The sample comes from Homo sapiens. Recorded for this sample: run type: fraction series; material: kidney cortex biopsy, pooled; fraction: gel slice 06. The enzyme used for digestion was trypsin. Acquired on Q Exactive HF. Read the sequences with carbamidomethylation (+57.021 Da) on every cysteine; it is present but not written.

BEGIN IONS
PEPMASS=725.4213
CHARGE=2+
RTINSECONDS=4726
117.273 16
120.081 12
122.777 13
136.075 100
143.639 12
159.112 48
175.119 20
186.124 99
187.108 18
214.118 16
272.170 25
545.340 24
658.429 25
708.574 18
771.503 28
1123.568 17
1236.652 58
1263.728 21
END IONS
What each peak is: 175.12 is y1 | 545.34 is y5 | 658.43 is y6 | 771.50 is y7 | 1263.73 is y11 | 187.11 is b2 | 159.11 is a2 | 136.08 is imm Y
Peptide matches:
1. SVYTDILIGLLSR: probable
Formula: C66H112N16O20
Theoretical neutral mass: 1448.8239 Da
Error: +2.9 ppm
Backbone bonds with an ion: 5 of 12
Protein match: Probable ATP-dependent RNA helicase DHX37 (DHX37, Q8IY37)
Residues: 378-390
Organism: Homo sapiens
Neutral mass: 1448.828 Da
Order taken from the database: S1-V2, Y3-I6, G9-S12